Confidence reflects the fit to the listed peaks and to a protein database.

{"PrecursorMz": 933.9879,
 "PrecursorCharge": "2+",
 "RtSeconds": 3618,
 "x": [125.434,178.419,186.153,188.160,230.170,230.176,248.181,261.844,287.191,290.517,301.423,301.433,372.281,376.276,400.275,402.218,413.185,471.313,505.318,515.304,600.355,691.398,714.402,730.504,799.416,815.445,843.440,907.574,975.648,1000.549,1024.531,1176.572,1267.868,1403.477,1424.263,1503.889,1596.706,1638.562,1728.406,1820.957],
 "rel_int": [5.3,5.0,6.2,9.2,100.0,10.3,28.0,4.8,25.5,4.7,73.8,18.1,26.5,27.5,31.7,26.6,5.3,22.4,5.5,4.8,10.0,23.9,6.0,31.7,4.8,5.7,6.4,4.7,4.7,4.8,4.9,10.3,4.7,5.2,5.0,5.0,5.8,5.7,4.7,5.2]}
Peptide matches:
1) (tmt)-GIAENEAFDWEK(tmt): very strong, 99%
Elemental formula: C79[13C]8H129N17[15N]2O26
Mass error: +2.5 ppm
Share of listed intensity explained: 51%
Backbone bonds with an ion: 9 of 11
From protein: Tau-tubulin kinase 1 (Ttbk1, Q6PCN3)
Residues: 301-312
Taxon: Mus musculus
Precursor neutral mass: 1865.961 Da
Order not fixed by the main ion series: A7-D9
Ion assignments: y1 376.276 | y2 505.318 | y3 691.398 | y6 1024.531 | b1 287.191 | b2 400.275 | b3 471.313 | b4 600.355 | b5 714.402 | b6 843.440 | b9 1176.572 | a2 372.281 | a6 815.445 | cleaved tag 230.170

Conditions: The origin of the sample is Mus musculus. Recorded for this sample: run type: fraction series; material: hippocampus; time: 12 months of age; extract: RIPA-insoluble fraction (8 M urea, 2% SDS); tmt mix: wild type and N40K transgenic; fraction: 36. Digested with trypsin. Tandem mass spectra were obtained on Q Exactive HF by means of HCD fragmentation.